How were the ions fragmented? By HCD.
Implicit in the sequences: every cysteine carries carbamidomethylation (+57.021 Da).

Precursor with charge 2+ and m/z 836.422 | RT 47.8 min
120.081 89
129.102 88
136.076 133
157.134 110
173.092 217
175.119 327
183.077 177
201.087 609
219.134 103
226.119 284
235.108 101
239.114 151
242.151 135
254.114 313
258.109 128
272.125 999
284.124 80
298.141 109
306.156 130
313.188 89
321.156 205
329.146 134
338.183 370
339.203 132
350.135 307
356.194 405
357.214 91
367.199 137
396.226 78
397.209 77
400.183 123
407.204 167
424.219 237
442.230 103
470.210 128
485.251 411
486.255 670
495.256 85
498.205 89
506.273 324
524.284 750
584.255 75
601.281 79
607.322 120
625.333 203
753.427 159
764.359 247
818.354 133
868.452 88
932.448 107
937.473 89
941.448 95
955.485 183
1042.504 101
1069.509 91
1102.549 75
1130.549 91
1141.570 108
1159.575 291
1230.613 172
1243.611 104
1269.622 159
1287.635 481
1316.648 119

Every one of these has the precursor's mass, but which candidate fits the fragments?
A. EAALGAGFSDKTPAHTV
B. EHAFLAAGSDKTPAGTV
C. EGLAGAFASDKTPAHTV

Candidate A: EAALGAGFSDKTPAHTV.

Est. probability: 0.99
Fragment assignments: 219.13: y2; 356.19: y3; 524.28: y5; 625.33: y6; 753.43: y7; 868.45: y8; 955.49: y9; 1102.55: y10; 1159.58: y11; 1230.61: y12; 1287.64: y13; 201.09: b2; 272.13: b3; 442.23: b5; 1316.65: b14; 338.18: y3-H2O; 506.27: y5-H2O; 607.32: y6-H2O; 937.47: y9-H2O; 1141.57: y11-H2O; 1269.62: y13-H2O; 183.08: b2-H2O; 254.11: b3-H2O; 367.20: b4-H2O; 424.22: b5-H2O; 495.26: b6-H2O; 1130.55: b12-H2O; 173.09: a2; 235.11: FS internal; 239.11: HT internal; 242.15: ALG internal; 306.16: PAH internal; 313.19: AALG internal; 350.14: FSD internal; 407.20: TPAH internal; 120.08: F immonium